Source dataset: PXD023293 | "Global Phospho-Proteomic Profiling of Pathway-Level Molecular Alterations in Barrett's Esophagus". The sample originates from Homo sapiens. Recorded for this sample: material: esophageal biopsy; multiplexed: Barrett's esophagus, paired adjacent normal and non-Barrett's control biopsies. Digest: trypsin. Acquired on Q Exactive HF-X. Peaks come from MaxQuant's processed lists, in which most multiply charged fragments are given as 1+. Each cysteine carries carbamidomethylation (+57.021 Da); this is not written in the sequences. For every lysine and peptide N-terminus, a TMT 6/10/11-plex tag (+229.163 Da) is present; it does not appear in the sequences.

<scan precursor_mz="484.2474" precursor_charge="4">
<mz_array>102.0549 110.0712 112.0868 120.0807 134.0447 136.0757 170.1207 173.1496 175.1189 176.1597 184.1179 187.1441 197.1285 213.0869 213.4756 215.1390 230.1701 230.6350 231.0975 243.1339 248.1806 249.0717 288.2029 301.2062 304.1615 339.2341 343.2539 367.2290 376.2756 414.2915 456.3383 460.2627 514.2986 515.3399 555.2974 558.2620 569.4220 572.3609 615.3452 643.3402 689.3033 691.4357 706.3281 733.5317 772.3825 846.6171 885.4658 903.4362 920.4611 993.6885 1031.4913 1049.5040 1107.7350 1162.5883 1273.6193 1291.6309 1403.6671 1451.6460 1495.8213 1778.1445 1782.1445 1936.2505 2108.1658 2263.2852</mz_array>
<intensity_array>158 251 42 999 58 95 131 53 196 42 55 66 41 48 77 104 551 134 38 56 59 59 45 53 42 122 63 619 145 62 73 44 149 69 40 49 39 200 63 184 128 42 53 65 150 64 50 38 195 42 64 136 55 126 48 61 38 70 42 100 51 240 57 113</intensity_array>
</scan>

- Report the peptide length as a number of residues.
  13 amino acid residues.

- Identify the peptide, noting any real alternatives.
  HFEELETIMDRER [very strong, 99%]

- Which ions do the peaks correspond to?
  m/z 120.0807: imm. F
m/z 367.2290: b1
m/z 230.1701: intact tag
m/z 110.0712: imm. H
m/z 175.1189: y1
m/z 920.4611: y7
m/z 643.3402: b3
m/z 102.0549: imm. E
m/z 772.3825: b4
m/z 514.2986: b2
m/z 1049.5040: y8
m/z 230.6350: y3 2+
m/z 689.3033: y5-NH3
m/z 1162.5883: y9
m/z 339.2341: a1
m/z 215.1390: TI internal
m/z 187.1441: TI-CO internal
m/z 1031.4913: y8-H2O
m/z 615.3452: a3
m/z 1291.6309: y10
m/z 243.1339: EL internal
m/z 184.1179: b1 2+
m/z 706.3281: y5
m/z 885.4658: b5
m/z 558.2620: y4-NH3
m/z 1273.6193: y10-H2O
m/z 213.0869: ET-H2O internal
m/z 460.2627: y3
m/z 112.0868: imm. R-NH3
m/z 304.1615: y2
m/z 197.1285: TI-H2O internal
m/z 231.0975: ET internal
m/z 903.4362: y7-NH3

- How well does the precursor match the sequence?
  m/z calculated: 484.2464. Resulting error: +2.0 ppm.

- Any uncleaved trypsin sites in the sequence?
  Count: 1. Location: after R11.

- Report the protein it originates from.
  SWI/SNF complex subunit SMARCC2 (SMARCC2, Q8TAQ2), residues 905 to 917.